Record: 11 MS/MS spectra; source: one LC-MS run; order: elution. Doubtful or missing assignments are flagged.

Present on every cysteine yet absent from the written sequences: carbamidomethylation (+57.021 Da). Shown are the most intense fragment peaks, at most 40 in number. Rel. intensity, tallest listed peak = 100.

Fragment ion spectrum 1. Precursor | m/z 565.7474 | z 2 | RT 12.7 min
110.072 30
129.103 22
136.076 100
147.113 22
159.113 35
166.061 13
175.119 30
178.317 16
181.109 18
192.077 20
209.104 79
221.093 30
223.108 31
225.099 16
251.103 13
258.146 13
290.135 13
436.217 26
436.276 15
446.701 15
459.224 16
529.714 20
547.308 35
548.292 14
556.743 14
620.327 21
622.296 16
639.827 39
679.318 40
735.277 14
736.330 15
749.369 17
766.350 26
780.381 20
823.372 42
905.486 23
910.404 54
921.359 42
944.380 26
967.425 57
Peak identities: 175.119 [y1], 436.217 [y4], 622.296 [y5], 679.318 [y6], 766.350 [y7], 823.372 [y8], 910.404 [y9], 967.425 [y10], 221.093 [b2], 446.701 [y9-H2O++], 556.743 [prec-H2O++], 136.076 [imm(Y)]
Candidate: YGSGSGWSSSR
Conf.: almost certain
Alternative assignments: none close
Modified residues: none; Molecular formula: C47H67N15O18; Organism: Homo sapiens; Residues the ladder does not order: none

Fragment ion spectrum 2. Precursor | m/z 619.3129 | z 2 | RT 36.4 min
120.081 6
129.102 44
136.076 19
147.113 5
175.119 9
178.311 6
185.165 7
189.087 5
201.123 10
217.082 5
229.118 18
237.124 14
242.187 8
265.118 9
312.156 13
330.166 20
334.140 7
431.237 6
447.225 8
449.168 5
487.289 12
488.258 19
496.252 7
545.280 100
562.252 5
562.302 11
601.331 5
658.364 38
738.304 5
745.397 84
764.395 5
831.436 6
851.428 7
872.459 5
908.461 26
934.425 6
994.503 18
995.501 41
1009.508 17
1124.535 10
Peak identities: 175.119 [y1], 431.237 [y5], 488.258 [y6], 545.280 [y7], 658.364 [y8], 745.397 [y9], 908.461 [y10], 1009.508 [y11], 1124.535 [y12], 229.118 [b2], 330.166 [b3], 496.252 [y11-H2O++], 312.156 [b3-H2O], 562.252 [b5-H2O], 201.123 [a2], 189.087 [internal DT-CO], 217.082 [internal DT], 237.124 [internal TY-CO], 265.118 [internal TY], 136.076 [imm(Y)]
Candidate: LDTYSLGGGGAAR
Conf.: almost certain
Alternative assignments: none close
Modified residues: none; Molecular formula: C52H84N16O19; Organism: Homo sapiens; Residues the ladder does not order: G9-A12

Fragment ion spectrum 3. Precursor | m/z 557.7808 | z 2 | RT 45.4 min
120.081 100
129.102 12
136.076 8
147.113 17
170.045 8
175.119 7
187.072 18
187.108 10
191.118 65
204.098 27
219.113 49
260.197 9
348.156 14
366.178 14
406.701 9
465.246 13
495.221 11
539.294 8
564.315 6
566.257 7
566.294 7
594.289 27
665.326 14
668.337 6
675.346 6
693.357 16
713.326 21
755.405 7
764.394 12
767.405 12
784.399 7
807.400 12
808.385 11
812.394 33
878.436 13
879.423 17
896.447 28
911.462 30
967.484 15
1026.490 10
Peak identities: 204.098 [y2], 539.294 [y5], 668.337 [y6], 767.405 [y7], 896.447 [y8], 967.484 [y9], 219.113 [b2], 348.156 [b3], 713.326 [b6], 812.394 [b7], 406.701 [b7++], 911.462 [b8], 187.072 [y2-NH3], 878.436 [y8-H2O], 879.423 [y8-NH3], 191.118 [a2], 784.399 [a7], 366.178 [internal VEH], 465.246 [internal VEHV], 495.221 [internal EVEH], 120.081 [imm(F)]
Candidate: FAEVEHVVNA
Conf.: almost certain
Alternative assignments: none close
Modified residues: none; Molecular formula: C50H75N13O16; Organism: Homo sapiens; Residues the ladder does not order: N9-A10

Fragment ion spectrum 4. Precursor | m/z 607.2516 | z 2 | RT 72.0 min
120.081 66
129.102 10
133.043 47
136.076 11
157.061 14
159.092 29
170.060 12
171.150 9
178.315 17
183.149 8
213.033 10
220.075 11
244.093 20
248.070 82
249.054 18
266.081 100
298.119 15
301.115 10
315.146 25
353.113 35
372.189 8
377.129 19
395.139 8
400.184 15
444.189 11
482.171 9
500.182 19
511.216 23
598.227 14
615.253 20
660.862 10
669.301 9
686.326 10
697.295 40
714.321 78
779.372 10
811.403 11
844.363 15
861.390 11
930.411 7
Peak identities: 266.081 [y2], 353.113 [y3], 500.182 [y4], 315.146 [b2], 444.189 [b3], 615.253 [b5], 714.321 [b6], 861.390 [b7], 248.070 [y2-H2O], 482.171 [y4-H2O], 298.119 [b2-NH3], 598.227 [b5-NH3], 697.295 [b6-NH3], 844.363 [b7-NH3], 930.411 [b8-H2O], 686.326 [a6], 301.115 [internal EGN], 377.129 [internal FSC-H2O], 395.139 [internal FSC], 400.184 [internal EGNV], 120.081 [imm(F)], 133.043 [imm(C(cam))], 159.092 [imm(W)]
Candidate: WQEGNVFSCS
Conf.: almost certain
Alternative assignments: none close
Modified residues: only the fixed ones; Molecular formula: C52H72N14O18S; Organism: Homo sapiens; Residues the ladder does not order: W1-Q2, G4-N5, C9-S10

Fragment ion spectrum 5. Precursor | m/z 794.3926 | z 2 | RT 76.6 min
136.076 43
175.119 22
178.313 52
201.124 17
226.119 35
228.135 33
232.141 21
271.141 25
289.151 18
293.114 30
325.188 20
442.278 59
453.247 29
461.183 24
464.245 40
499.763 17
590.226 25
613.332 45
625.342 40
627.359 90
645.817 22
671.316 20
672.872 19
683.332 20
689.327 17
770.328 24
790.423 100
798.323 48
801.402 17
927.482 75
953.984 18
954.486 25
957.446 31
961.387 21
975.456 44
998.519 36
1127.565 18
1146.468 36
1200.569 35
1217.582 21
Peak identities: 289.151 [y3], 613.332 [y6], 689.327 [b8], 975.456 [b11], 1200.569 [b13], 271.141 [y3-H2O], 671.316 [b8-H2O], 957.446 [b11-H2O]
Candidate: GFGGAGELGQTPQVQAA
Conf.: highly likely
Alternative assignments: none close
Modified residues: none; Molecular formula: C68H106N20O24; Organism: Homo sapiens; Residues the ladder does not order: G1-L8, G9-T11, P12-Q13, Q15-A17

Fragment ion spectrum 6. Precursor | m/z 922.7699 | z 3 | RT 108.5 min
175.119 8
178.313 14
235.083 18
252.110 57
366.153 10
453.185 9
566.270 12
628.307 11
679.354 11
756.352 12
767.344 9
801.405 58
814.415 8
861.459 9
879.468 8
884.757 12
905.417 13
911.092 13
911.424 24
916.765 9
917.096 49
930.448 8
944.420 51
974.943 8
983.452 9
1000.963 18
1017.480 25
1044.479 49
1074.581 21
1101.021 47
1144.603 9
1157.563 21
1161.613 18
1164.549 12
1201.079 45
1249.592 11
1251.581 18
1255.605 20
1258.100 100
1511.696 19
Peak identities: 175.119 [y1], 801.405 [y7], 930.448 [y8], 1017.480 [y9], 1164.549 [y10], 1251.581 [y11], 1511.696 [y13], 756.352 [y13++], 944.420 [y16++], 1000.963 [y17++], 1044.479 [y18++], 1101.021 [y19++], 1157.563 [y20++], 1201.079 [y21++], 1258.100 [y22++], 884.757 [y23+++], 252.110 [b2], 366.153 [b3], 453.185 [b4], 566.270 [b5], 679.354 [b6], 879.468 [b8], 1255.605 [b11], 628.307 [b11++], 983.452 [b17++], 1249.592 [y22-NH3++], 235.083 [b2-NH3], 861.459 [b8-H2O], 974.943 [b17-NH3++], 916.765 [prec-H2O+++], 917.096 [prec-NH3+++]
Candidate: NHNSLLSLPQEPYSFSEPAQQAMR + a sodium ion in place of a proton (+21.982 Da) (site open)
Conf.: highly likely
Alternative assignments: none close
Organism: Homo sapiens

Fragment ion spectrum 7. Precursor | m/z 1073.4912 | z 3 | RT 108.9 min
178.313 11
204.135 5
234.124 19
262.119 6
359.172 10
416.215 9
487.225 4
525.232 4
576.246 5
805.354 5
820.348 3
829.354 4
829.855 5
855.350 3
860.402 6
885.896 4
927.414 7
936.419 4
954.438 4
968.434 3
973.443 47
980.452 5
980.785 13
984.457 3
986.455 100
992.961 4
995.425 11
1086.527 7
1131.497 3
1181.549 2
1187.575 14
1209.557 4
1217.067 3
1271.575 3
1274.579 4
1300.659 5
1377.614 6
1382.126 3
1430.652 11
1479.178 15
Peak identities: 204.135 [y2], 416.215 [y4], 576.246 [y5], 805.354 [y7], 973.443 [y9], 487.225 [y9++], 1086.527 [y10], 1187.575 [y11], 1300.659 [y12], 1181.549 [y22++], 1217.067 [y23++], 1274.579 [y24++], 1382.126 [y26++], 1430.652 [y27++], 1479.178 [y28++], 986.455 [y28+++], 262.119 [b2], 359.172 [b3], 234.124 [a2], 525.232 [internal PPSQD]
Candidate: NFPPSQDASGDLYTTSSQLTLPATQCPDGK plus a sodium ion in place of a proton (+21.982 Da), site not determined
Conf.: highly likely
Alternative assignments: none close

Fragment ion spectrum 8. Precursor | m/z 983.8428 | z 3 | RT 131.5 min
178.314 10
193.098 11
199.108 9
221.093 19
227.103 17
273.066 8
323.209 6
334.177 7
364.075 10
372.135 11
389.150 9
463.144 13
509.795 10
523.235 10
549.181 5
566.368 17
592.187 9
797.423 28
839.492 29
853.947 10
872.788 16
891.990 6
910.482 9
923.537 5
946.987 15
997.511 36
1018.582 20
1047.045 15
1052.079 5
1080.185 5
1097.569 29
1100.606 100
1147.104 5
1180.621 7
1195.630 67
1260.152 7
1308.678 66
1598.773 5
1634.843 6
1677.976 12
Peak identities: 1018.582 [y9], 509.795 [y9++], 853.947 [y16++], 946.987 [y17++], 997.511 [y18++], 1047.045 [y19++], 1097.569 [y20++], 1147.104 [y21++], 1195.630 [y22++], 1260.152 [y23++], 1308.678 [y24++], 872.788 [y24+++], 910.482 [y25+++], 221.093 [b2], 334.177 [b3], 193.098 [a2], 199.108 [internal PE-CO], 227.103 [internal PE]
Candidate: GYLPEPVTVTWNSGTLTN[Deamidated]GVRTFPSVR
Conf.: highly likely
Alternative assignments: none close
Modified residues: deamidation on N18; Molecular formula: C133H205N35O41; Residues the ladder does not order: G1-Y2, N12-N18, G19-R27

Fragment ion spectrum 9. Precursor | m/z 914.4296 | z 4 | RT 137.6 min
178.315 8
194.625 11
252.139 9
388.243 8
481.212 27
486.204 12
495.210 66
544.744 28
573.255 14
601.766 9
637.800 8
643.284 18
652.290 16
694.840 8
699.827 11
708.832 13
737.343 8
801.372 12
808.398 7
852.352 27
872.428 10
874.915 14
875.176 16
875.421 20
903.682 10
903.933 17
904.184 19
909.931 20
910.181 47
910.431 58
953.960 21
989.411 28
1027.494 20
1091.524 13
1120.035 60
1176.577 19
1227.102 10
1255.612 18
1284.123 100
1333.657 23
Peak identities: 388.243 [y3], 194.625 [y3++], 252.139 [y4++], 637.800 [y12++], 808.398 [y15++], 872.428 [y16++], 953.960 [y17++], 1027.494 [y18++], 1091.524 [y19++], 1120.035 [y20++], 1176.577 [y21++], 1227.102 [y22++], 1255.612 [y23++], 1333.657 [y25++], 852.352 [b7], 989.411 [b8], 495.210 [b8++], 544.744 [b9++], 573.255 [b10++], 601.766 [b11++], 652.290 [b12++], 708.832 [b13++], 737.343 [b14++], 801.372 [b15++], 874.915 [b16++], 875.421 [b23+++], 486.204 [b8-H2O++], 643.284 [b12-H2O++], 699.827 [b13-H2O++], 909.931 [prec-H2O++++], 910.181 [prec-NH3++++], 910.431 [prec-NH3++++ isotope]
Candidate: [Carbamyl]-DTDRFSSHVGGTLGQFYQEVLWGSPAASDDGRR
Conf.: highly likely
Alternative assignments: none close
Modified residues: carbamylation on the N-terminus; Molecular formula: C157H232N48O54; Organism: Homo sapiens; Residues the ladder does not order: D1-S7, E19-L21, W22-G23, S24-D29, G31-R33

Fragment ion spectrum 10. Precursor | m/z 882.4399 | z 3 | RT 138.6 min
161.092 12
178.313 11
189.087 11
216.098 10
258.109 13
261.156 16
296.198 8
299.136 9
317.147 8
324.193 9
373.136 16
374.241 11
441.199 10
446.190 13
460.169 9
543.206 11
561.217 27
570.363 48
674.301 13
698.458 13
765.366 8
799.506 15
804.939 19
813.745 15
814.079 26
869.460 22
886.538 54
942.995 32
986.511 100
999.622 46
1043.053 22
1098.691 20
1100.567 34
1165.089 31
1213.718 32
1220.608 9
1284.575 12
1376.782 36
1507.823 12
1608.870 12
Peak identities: 261.156 [y2], 374.241 [y3], 570.363 [y5], 698.458 [y6], 799.506 [y7], 886.538 [y8], 999.622 [y9], 1098.691 [y10], 1213.718 [y11], 1376.782 [y12], 1507.823 [y13], 1608.870 [y14], 804.939 [y14++], 869.460 [y15++], 942.995 [y16++], 986.511 [y17++], 1043.053 [y18++], 1100.567 [y19++], 1165.089 [y20++], 189.087 [b2], 317.147 [b3], 446.190 [b4], 561.217 [b5], 674.301 [b6], 1220.608 [y21-NH3++], 299.136 [b3-H2O], 543.206 [b5-H2O], 161.092 [a2], 216.098 [internal SQ], 258.109 [internal QE], 373.136 [internal QEN[Deamidated]], 460.169 [internal SQEN[Deamidated]]
Candidate: TSQEN[Deamidated]ISFETMYDVLSTKPVLNK
Conf.: almost certain
Alternative assignments: none close
Modified residues: deamidation on N5; Molecular formula: C116H185N27O41S; Organism: Homo sapiens; Residues the ladder does not order: T1-S2, P19-V20, N22-K23

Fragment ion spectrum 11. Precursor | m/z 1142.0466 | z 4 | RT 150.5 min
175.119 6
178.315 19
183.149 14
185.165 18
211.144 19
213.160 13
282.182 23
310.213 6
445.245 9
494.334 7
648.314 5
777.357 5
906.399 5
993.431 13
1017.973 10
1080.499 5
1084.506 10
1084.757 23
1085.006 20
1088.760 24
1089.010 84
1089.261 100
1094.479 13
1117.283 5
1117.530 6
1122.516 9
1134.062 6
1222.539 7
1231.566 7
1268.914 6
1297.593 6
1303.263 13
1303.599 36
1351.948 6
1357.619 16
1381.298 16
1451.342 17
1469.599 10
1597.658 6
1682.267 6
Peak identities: 175.119 [y1], 648.314 [y5], 777.357 [y6], 906.399 [y7], 993.431 [y8], 1094.479 [y9], 1222.539 [y10], 1469.599 [y12], 1597.658 [y13], 1682.267 [y27++], 1231.566 [y30+++], 1303.263 [y32+++], 1357.619 [y33+++], 1381.298 [y34+++], 1451.342 [y36+++], 1088.760 [y36++++], 213.160 [b2], 310.213 [b3], 494.334 [b5], 185.165 [a2], 282.182 [internal PLA], 445.245 [internal PLAY], 1089.010 [y36++++ isotope], 1089.261 [y36++++ 2nd isotope], 1303.599 [y32+++ isotope]
Candidate: VLPLAYSQETVSFYEDLKNHYKDILQSCQTSEECELAR via the M+1 peak
Conf.: more likely than not
Alternative assignments: none close

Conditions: Derived from Homo sapiens. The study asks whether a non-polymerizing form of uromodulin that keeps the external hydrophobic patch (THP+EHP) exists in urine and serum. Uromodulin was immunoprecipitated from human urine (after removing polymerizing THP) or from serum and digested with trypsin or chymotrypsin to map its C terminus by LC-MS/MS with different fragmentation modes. Recorded for this sample: method: Orbitrap Fusion Lumos, trypsin digest, EThcD. Digested with trypsin. Ions fragmented via HCD.